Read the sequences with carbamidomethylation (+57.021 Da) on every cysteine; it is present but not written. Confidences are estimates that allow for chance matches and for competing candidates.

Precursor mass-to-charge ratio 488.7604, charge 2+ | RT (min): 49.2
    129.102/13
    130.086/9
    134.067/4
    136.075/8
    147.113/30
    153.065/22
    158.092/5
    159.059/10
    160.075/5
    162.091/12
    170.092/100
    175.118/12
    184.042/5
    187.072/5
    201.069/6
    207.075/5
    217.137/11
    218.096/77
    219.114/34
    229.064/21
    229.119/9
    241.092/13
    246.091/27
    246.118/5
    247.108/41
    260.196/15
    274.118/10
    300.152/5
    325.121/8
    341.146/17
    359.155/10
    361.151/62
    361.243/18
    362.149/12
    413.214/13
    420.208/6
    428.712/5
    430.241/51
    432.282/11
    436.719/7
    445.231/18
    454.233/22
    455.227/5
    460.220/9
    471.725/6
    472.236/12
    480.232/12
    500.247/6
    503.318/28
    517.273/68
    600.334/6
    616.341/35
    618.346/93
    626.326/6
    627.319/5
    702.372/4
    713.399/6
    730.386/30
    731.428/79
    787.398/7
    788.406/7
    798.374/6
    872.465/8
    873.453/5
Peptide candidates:
  NMIDAATLK	almost certain, 99%
Modifications: none
Elemental formula: C41H73N11O14S
Calculated monoisotopic mass: 975.5059 Da
Error: +0.3 ppm
Share of listed intensity explained: 36%
Cleavages seen: 7 of 8
Source protein: Fibrinogen gamma chain (FGG, P02679)
Taxon: Homo sapiens
Neutral mass: 975.506 Da
Order not shown by the fragments: N1-M2
Identified fragments: y1-H2O (129.10), y1-NH3 (130.09), y1 (147.11), a2 (218.10), b2-NH3 (229.06), b2 (246.09), y2 (260.20), int(DAAT) (359.16), y3 (361.24), y4 (432.28), y5 (503.32), y6-H2O (600.33), y6 (618.35), y7 (731.43)

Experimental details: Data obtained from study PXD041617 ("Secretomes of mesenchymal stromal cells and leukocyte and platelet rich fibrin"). Species of origin: Homo sapiens. Experimental condition: material: L-PRF conditioned medium; extract: conditioned medium, 3 kDa ultrafiltration. Proteins were subjected to digestion with trypsin. Recorded with HCD fragmentation (instrument: LTQ Orbitrap Elite).